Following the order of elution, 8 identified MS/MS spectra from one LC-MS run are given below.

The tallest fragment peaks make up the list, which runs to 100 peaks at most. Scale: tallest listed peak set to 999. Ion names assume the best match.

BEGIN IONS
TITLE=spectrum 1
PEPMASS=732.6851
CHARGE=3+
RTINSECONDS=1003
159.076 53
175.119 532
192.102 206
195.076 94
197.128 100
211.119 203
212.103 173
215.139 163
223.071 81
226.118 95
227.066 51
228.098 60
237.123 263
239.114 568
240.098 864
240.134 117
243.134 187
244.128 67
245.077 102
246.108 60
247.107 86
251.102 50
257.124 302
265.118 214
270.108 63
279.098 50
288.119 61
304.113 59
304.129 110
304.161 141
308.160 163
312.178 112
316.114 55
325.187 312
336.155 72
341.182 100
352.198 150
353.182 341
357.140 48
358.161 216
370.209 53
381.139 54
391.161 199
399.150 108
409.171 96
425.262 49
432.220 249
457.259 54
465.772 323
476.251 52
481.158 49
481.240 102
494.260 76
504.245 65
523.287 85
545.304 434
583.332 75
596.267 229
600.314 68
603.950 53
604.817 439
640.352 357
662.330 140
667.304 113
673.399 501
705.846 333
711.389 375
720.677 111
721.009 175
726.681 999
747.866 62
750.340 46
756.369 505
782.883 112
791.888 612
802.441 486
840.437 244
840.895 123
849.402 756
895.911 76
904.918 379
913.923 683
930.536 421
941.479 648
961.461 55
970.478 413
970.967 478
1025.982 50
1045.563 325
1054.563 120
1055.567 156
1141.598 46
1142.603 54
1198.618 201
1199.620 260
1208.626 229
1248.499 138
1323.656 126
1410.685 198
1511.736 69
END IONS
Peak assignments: y(1) at 175.12, y(2) at 304.16, y(3) at 432.22, y(4) at 545.30, y(5) at 673.40, y(6) at 802.44, y(7) at 930.54, y(7)++ at 465.77, y(8) at 1045.56, y(8)++ at 523.29, y(9) at 1208.63, y(9)++ at 604.82, y(10) at 1323.66, y(10)++ at 662.33, y(11) at 1410.69, y(11)++ at 705.85, y(12) at 1511.74, y(12)++ at 756.37, y(13)++ at 791.89, y(14)++ at 849.40, y(15)++ at 913.92, b(2) at 257.12, b(3) at 370.21, y(7)-NH3++ at 457.26, y(13)-H2O++ at 782.88, y(14)-NH3++ at 840.90, y(15)-H2O++ at 904.92, y(16)-H2O++ at 961.46, y(17)-NH3++ at 1025.98, b(2)-H2O at 239.11, b(2)-NH3 at 240.10, b(3)-H2O at 352.20, b(3)-NH3 at 353.18, b(4)-H2O at 481.24, b(5)-H2O at 596.27, b(6)-H2O at 667.30, b(11)-H2O at 1248.50, precursor-H2O+++ at 726.68, internal-IE-CO at 215.14, internal-ED-H2O at 227.07, internal-IE at 243.13, internal-DK at 244.13, internal-ED at 245.08, internal-DY-CO at 251.10, internal-DAT-H2O at 270.11, internal-DY at 279.10, internal-DAT at 288.12, internal-TSD at 304.11, internal-EDA at 316.11, internal-IED at 358.16, internal-SDYD at 481.16
Possible sequences: {"QQIEDATSDYDKEKLQER": 0.99}
Probable second peptide in the scan: YTGSITEAGGTIHR [z=2] - b(2) at 265.12, y(2) at 312.18, b(4) at 409.17, y(3) at 425.26, y(5) at 583.33, y(6) at 640.35, y(7) at 711.39, y(8) at 840.44, y(9) at 941.48, y(10) at 1054.56, y(11) at 1141.60, y(12) at 1198.62

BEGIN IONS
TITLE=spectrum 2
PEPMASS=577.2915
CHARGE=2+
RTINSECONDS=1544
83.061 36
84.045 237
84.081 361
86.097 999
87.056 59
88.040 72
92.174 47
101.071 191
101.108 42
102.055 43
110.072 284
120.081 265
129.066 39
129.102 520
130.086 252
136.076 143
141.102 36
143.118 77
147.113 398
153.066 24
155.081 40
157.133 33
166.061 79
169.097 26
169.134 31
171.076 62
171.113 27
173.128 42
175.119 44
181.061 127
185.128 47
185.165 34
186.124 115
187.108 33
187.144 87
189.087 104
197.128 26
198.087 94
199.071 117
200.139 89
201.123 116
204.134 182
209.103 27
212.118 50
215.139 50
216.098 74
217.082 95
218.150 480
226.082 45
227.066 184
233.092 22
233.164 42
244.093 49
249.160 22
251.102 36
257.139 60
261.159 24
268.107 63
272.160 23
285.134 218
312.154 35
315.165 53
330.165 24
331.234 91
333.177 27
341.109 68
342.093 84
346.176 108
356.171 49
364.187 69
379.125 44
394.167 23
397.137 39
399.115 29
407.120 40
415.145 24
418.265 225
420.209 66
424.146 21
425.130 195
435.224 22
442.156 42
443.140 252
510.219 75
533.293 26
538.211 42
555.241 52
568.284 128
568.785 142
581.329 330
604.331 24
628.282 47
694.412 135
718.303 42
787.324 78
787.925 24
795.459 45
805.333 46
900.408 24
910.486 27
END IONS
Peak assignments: y(1) at 147.11, y(2) at 218.15, y(3) at 331.23, y(4) at 418.27, y(5) at 581.33, y(6) at 694.41, y(7) at 795.46, y(8) at 910.49, b(2) at 244.09, y(1)-H2O at 129.10, y(1)-NH3 at 130.09, y(2)-H2O at 200.14, y(2)-NH3 at 201.12, b(2)-H2O at 226.08, b(2)-NH3 at 227.07, b(3)-H2O at 341.11, b(3)-NH3 at 342.09, b(4)-H2O at 442.16, b(4)-NH3 at 443.14, b(5)-H2O at 555.24, b(6)-H2O at 718.30, b(7)-H2O at 805.33, a(1) at 101.07, a(2) at 216.10, precursor-H2O++ at 568.28, internal-IA-CO at 157.13, internal-IA at 185.13, internal-TL-CO at 187.14, internal-DT-CO at 189.09, internal-TL-H2O at 197.13, internal-DT-H2O at 199.07, internal-TL at 215.14, internal-DT at 217.08, internal-YS-H2O at 233.09, internal-YS at 251.10, internal-SIA at 272.16, internal-DTL-H2O at 312.15, internal-DTL at 330.17, internal-LYS-H2O at 346.18, internal-LYS at 364.19, internal-YSIA at 435.22, Imm-Q-NH3 at 84.05, Imm-K-NH3 at 84.08, Imm-L/I at 86.10, Imm-D at 88.04, Imm-K at 101.11, Imm-Y at 136.08, precursor-H2O++ isotope at 568.79
Possible sequences: {"QDDTLYSIAK": 0.99}

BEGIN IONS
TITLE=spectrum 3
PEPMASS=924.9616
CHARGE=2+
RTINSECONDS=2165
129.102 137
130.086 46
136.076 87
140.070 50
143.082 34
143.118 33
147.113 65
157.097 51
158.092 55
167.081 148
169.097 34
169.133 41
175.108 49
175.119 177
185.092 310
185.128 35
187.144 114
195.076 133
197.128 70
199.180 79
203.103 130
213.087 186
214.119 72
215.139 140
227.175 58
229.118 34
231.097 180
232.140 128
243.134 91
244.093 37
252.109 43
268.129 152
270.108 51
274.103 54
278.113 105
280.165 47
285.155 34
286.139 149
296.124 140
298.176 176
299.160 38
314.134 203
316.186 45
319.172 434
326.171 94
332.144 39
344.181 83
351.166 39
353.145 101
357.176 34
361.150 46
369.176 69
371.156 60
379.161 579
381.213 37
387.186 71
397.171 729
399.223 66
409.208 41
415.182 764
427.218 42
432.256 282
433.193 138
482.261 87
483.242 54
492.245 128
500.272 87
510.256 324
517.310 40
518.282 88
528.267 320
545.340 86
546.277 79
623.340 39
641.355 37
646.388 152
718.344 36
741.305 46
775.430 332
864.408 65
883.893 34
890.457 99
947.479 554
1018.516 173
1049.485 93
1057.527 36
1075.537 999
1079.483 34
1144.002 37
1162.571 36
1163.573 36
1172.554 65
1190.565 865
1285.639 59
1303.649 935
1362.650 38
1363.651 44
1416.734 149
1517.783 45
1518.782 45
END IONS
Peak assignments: y(1) at 175.12, y(2) at 232.14, y(3) at 319.17, y(4) at 432.26, y(5) at 545.34, y(6) at 646.39, y(7) at 775.43, y(8) at 890.46, y(9) at 947.48, y(10) at 1018.52, y(11) at 1075.54, y(12) at 1190.57, y(13) at 1303.65, y(14) at 1416.73, y(15) at 1517.78, b(2) at 231.10, b(3) at 332.14, b(4) at 433.19, b(5) at 546.28, y(1)-NH3 at 158.09, y(11)-H2O at 1057.53, y(12)-H2O at 1172.55, y(13)-H2O at 1285.64, b(2)-H2O at 213.09, b(3)-H2O at 314.13, b(4)-H2O at 415.18, b(5)-H2O at 528.27, b(6)-H2O at 641.36, a(2) at 203.10, a(5) at 518.28, internal-TI-CO at 187.14, internal-TI-H2O at 197.13, internal-II-CO at 199.18, internal-TI at 215.14, internal-II at 227.18, internal-ID at 229.12, internal-DGA at 244.09, internal-IDG at 286.14, internal-TTI-H2O at 298.18, internal-TTI at 316.19, internal-ETI-H2O at 326.17, internal-ETI at 344.18, internal-IDGA at 357.18, internal-IIDG at 399.22, y(15) isotope at 1518.78
Possible sequences: {"ETTTIIDGAGDETIISGR": 0.99}

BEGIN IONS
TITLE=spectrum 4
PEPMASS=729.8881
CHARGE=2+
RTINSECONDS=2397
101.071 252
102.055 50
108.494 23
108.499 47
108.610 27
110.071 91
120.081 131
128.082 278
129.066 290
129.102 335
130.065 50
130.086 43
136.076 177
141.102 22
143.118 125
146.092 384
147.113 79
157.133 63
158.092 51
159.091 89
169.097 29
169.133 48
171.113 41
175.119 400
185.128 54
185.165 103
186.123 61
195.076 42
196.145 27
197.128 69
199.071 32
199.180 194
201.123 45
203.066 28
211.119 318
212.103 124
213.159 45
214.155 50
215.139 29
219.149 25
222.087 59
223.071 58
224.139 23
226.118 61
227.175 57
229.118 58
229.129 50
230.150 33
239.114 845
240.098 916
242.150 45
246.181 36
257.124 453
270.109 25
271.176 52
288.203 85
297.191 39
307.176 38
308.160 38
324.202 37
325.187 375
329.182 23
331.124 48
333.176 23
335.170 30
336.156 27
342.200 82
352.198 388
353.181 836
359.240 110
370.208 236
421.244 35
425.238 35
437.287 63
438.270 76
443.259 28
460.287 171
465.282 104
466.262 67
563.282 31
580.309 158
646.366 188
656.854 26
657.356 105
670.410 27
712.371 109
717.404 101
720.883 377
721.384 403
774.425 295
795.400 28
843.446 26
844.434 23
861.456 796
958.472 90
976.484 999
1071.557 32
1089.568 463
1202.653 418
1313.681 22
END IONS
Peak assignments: y(1) at 175.12, y(2) at 288.20, y(3) at 359.24, y(4) at 460.29, y(5) at 646.37, y(6) at 717.40, y(7) at 774.43, y(8) at 861.46, y(9) at 976.48, y(10) at 1089.57, y(11) at 1202.65, b(2) at 257.12, b(3) at 370.21, y(1)-NH3 at 158.09, y(2)-NH3 at 271.18, y(4)-NH3 at 443.26, y(8)-H2O at 843.45, y(8)-NH3 at 844.43, y(9)-H2O at 958.47, y(10)-H2O at 1071.56, y(12)-NH3 at 1313.68, y(12)-H2O++ at 656.85, b(2)-H2O at 239.11, b(2)-NH3 at 240.10, b(3)-H2O at 352.20, b(3)-NH3 at 353.18, b(4)-H2O at 465.28, b(4)-NH3 at 466.26, b(5)-H2O at 580.31, b(8)-H2O at 795.40, a(1) at 101.07, a(2) at 229.13, precursor-H2O++ at 720.88, internal-GA at 129.07, internal-AL-CO at 157.13, internal-AL at 185.13, internal-LI-CO at 199.18, internal-ID-CO at 201.12, internal-DS at 203.07, internal-QL-CO at 214.16, internal-LI at 227.18, internal-ID at 229.12, internal-QL at 242.15, internal-DSGA at 331.12, internal-LID at 342.20, Imm-W at 159.09, precursor-H2O++ isotope at 721.38
Possible sequences: {"QQLIDSGAWTALR": 0.99}

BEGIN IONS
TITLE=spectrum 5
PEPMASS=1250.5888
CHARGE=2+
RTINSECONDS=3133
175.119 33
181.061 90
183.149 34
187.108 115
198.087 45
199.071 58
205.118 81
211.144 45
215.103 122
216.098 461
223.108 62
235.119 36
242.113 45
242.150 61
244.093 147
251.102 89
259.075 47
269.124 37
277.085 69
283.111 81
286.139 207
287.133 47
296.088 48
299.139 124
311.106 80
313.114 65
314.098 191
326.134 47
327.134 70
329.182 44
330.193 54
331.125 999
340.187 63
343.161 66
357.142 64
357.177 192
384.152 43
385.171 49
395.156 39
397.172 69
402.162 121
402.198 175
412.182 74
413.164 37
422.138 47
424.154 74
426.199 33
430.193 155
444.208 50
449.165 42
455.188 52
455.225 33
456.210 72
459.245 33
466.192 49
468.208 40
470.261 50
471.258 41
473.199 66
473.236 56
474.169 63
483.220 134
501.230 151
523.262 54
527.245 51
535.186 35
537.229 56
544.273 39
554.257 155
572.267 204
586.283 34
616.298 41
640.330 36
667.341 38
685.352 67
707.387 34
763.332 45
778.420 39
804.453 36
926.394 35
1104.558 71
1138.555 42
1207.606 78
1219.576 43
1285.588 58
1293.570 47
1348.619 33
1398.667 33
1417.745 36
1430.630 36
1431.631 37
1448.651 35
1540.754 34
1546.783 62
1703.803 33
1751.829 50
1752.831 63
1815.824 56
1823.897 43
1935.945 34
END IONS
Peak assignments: y(2) at 205.12, y(10) at 1293.57, y(11) at 1430.63, y(15) at 1815.82, b(2) at 216.10, b(3) at 331.13, b(4) at 430.19, b(5) at 501.23, b(6) at 572.27, b(7) at 685.35, b(12) at 1207.61, b(14) at 1417.75, b(15) at 1546.78, y(2)-H2O at 187.11, y(15)-CH4SO at 1751.83, y(17)-CH4SO at 1935.95, b(2)-H2O at 198.09, b(2)-NH3 at 199.07, b(3)-H2O at 313.11, b(3)-NH3 at 314.10, b(4)-H2O at 412.18, b(4)-NH3 at 413.16, b(5)-H2O at 483.22, b(6)-H2O at 554.26, b(7)-H2O at 667.34, a(4) at 402.20, a(5) at 473.24, a(6) at 544.27, internal-PL-CO at 183.15, internal-PL at 211.14, internal-DV at 215.10, internal-YS-CO at 223.11, internal-HP at 235.12, internal-VAA at 242.15, internal-QD at 244.09, internal-YS at 251.10, internal-EM[+15.9949]-H2O at 259.08, internal-NTA-H2O at 269.12, internal-EM[+15.9949] at 277.09, internal-M[+15.9949]Y-CO at 283.11, internal-DVA at 286.14, internal-NTA at 287.13, internal-YY-CO at 299.14, internal-M[+15.9949]Y at 311.11, internal-YY at 327.13, internal-INT at 329.18, internal-PLE at 340.19, internal-QDV at 343.16, internal-DVAA at 357.18, internal-FEM[+15.9949] at 424.15, internal-M[+15.9949]YY at 474.17, internal-PLEFE at 616.30, internal-PLEFEM[+15.9949] at 763.33, y(11) isotope at 1431.63, y(15)-CH4SO isotope at 1752.83
Possible sequences: {"SQDVAAINTAVHPLEFEM[+15.9949]YYSV": 0.99}

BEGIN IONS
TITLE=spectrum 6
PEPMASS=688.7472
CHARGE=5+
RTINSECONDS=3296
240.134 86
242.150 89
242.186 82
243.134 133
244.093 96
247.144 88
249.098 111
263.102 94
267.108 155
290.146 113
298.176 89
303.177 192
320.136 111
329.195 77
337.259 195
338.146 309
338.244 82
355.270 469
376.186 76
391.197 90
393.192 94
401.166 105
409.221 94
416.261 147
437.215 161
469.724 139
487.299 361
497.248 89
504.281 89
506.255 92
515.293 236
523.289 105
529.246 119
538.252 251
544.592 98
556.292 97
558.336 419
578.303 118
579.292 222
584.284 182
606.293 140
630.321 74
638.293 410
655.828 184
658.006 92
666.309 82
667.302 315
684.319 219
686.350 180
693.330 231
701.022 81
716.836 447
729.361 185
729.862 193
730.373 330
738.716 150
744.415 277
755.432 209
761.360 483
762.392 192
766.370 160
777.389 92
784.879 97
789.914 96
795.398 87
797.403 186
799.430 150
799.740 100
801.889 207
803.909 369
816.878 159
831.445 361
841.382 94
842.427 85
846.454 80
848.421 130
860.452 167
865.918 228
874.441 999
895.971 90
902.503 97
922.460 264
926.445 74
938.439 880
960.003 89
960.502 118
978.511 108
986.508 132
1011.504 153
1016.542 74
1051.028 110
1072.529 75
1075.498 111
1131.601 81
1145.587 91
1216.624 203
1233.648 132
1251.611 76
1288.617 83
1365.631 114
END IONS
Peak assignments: y(3) at 393.19, y(5) at 579.29, y(7) at 841.38, y(8) at 938.44, y(8)++ at 469.72, y(9) at 1075.50, y(9)++ at 538.25, y(11)++ at 638.29, y(13)++ at 761.36, b(2) at 242.19, b(3) at 355.27, b(7) at 755.43, b(8) at 902.50, b(9) at 1016.54, b(10) at 1145.59, b(11) at 1216.62, b(13)++ at 730.37, b(14)++ at 803.91, b(15)++ at 860.45, b(16)++ at 895.97, b(17)++ at 960.00, y(3)-CH4SO at 329.20, y(5)-CH4SO at 515.29, y(6)-CH4SO at 630.32, y(7)-CH4SO at 777.39, y(8)-CH4SO at 874.44, y(9)-CH4SO at 1011.50, y(9)-CH4SO++ at 506.26, y(9)-H2O++ at 529.25, y(11)-CH4SO++ at 606.29, y(13)-CH4SO++ at 729.36, y(14)-NH3++ at 816.88, b(3)-H2O at 337.26, b(3)-NH3 at 338.24, b(14)-NH3++ at 795.40, internal-LPS at 298.18, internal-AEH-H2O at 320.14, internal-AEH at 338.15, internal-DFI at 376.19, internal-KDF at 391.20, internal-PSSE at 401.17, internal-VAEH at 437.22, internal-KDFI at 504.28, y(13)-CH4SO++ isotope at 729.86, b(17)++ isotope at 960.50
Possible sequences: {"KLLPSSEFNEAKDFIAQFVAEHPFDSVAM[+15.9949]R": 0.99}

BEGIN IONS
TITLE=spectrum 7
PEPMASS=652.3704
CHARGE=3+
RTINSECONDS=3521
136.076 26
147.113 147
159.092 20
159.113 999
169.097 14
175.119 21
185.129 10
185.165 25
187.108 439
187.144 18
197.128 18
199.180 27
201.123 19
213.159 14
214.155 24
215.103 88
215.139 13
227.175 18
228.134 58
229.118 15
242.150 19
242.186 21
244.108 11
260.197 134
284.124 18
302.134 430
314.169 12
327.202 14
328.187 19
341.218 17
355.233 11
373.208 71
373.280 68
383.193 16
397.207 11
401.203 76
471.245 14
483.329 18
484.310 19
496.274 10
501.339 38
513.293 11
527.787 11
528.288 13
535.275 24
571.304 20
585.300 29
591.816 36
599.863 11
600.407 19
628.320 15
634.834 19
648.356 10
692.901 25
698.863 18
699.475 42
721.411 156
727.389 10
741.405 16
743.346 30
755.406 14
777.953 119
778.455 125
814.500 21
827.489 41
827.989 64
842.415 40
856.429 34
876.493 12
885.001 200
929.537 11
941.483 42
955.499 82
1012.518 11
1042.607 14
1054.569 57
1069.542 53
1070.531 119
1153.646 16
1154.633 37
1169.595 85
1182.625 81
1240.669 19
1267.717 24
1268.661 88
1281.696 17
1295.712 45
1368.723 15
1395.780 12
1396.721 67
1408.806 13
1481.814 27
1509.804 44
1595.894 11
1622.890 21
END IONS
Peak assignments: y(1) at 147.11, y(2) at 260.20, y(3) at 373.28, y(3)++ at 187.14, y(4) at 501.34, y(5) at 600.41, y(6) at 699.48, y(7) at 814.50, y(8) at 929.54, y(9) at 1042.61, y(10)++ at 599.86, y(11)++ at 692.90, y(12)++ at 721.41, y(13)++ at 777.95, y(14)++ at 827.49, y(15)++ at 885.00, b(2) at 187.11, b(3) at 302.13, b(4) at 401.20, b(6) at 571.30, y(2)-H2O at 242.19, y(4)-H2O at 483.33, y(4)-NH3 at 484.31, y(9)-NH3++ at 513.29, y(15)-NH3++ at 876.49, b(2)-H2O at 169.10, b(3)-H2O at 284.12, b(4)-H2O at 383.19, b(5)-H2O at 496.27, a(2) at 159.11, a(4) at 373.21, internal-VI-CO at 185.17, internal-LI-CO at 199.18, internal-LD-CO at 201.12, internal-VI at 213.16, internal-QL-CO at 214.16, internal-VD at 215.10, internal-LI at 227.18, internal-VQ at 228.13, internal-LD at 229.12, internal-QL at 242.15, internal-GW at 244.11, internal-VDV at 314.17, internal-VVQ at 327.20, internal-DVI at 328.19, internal-VQL at 341.22, internal-QLI at 355.23, Imm-W at 159.09, y(13)++ isotope at 778.46, y(14)++ isotope at 827.99
Possible sequences: {"SVDVIGWRLDDVVQLIK": 0.99}

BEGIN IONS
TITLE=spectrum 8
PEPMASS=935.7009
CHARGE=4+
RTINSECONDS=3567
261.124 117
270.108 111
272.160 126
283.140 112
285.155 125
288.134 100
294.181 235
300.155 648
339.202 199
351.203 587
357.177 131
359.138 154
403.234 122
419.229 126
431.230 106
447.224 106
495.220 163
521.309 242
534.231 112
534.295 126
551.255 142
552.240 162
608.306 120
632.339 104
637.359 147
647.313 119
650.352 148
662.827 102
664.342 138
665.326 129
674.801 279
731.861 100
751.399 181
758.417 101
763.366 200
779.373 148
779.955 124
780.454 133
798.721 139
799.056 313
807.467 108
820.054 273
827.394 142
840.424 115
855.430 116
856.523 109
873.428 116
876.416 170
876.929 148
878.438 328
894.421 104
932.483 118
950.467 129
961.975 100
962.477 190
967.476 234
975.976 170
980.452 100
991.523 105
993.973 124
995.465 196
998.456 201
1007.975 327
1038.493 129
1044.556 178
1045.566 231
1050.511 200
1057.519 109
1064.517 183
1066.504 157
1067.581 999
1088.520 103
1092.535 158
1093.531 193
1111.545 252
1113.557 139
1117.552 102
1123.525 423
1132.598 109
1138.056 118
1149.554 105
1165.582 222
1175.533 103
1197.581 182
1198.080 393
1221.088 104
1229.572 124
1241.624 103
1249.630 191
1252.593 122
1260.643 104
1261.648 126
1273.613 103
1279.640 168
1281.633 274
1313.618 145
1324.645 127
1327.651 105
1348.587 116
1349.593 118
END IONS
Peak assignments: y(2) at 294.18, y(5) at 650.35, y(7) at 894.42, y(8) at 995.47, y(9) at 1066.50, y(10) at 1123.53, b(11)++ at 632.34, b(13)++ at 763.37, b(14)++ at 827.39, b(15)++ at 876.93, b(16)++ at 950.47, b(17)++ at 1007.98, b(18)++ at 1064.52, b(19)++ at 1138.06, b(21)++ at 1252.59, b(30)+++ at 1149.55, y(7)-H2O at 876.42
Possible sequences: {"VDRPGARPEWVM[+15.9949]DQVFDLFDNLGATDEQLDFK": 0.90}

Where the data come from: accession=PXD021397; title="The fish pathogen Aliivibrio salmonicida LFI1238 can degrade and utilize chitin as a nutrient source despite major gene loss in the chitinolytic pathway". The biological material was derived from Aliivibrio salmonicida LFI1238. Enzyme used for proteolysis: trypsin. Note that the data were acquired on Q Exactive with HCD fragmentation.